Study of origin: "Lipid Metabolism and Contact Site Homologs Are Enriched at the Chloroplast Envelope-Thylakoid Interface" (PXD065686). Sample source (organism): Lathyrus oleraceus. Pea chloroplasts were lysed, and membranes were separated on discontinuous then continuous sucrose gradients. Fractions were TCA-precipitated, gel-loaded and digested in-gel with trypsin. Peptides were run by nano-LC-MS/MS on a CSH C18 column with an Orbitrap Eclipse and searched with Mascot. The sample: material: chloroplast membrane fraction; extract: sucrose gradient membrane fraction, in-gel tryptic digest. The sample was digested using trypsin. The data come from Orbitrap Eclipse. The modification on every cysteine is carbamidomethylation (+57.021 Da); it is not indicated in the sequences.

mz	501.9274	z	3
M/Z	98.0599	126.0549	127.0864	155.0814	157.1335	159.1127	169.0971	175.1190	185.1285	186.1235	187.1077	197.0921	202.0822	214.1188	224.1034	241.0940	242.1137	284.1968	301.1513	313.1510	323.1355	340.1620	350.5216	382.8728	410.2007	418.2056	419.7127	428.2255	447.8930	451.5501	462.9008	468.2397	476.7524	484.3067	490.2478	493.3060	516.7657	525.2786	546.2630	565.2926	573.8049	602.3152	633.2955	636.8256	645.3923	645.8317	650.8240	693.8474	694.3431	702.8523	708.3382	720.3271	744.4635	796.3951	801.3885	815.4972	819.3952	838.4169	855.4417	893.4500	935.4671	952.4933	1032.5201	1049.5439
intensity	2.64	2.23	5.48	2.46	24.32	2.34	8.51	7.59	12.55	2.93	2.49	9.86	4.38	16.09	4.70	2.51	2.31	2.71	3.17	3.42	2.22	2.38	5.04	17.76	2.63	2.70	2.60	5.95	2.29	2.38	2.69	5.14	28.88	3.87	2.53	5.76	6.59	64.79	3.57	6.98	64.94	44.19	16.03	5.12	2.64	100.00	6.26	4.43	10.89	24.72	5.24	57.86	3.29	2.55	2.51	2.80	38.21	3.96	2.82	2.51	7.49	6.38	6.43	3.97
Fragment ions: GP-CO internal (127.0864), GP internal (155.0814), y1 (175.1190), a2 (186.1235), b2-NH3 (197.0921), NS internal (202.0822), b2 (214.1188), SGP-H2O internal (224.1034), SGP internal (242.1137), b3 (301.1513), b4-H2O (340.1620), y7-NH3^2 (419.7127), y7^2 (428.2255), y8-NH3^2 (468.2397), y8^2 (476.7524), y9-NH3^2 (516.7657), y9^2 (525.2786), y10-NH3^2 (565.2926), y10^2 (573.8049), y11^2 (602.3152), y12-H2O^2 (636.8256), y12^2 (645.8317), y13-H2O^2 (693.8474), y13-NH3^2 (694.3431), y13^2 (702.8523), y7-NH3 (838.4169), y7 (855.4417), y8-NH3 (935.4671), y8 (952.4933), y9-NH3 (1032.5201), y9 (1049.5439)
Sequence: VNSGPPPPPRENSR
Conf.: 0.99
Modifications: none; Mass error: +0.9 ppm; Explained intensity: 65%; Backbone bonds with an ion: 8 of 13; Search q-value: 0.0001; Protein's organism: Pisum sativum; Measured neutral mass: 1502.760 Da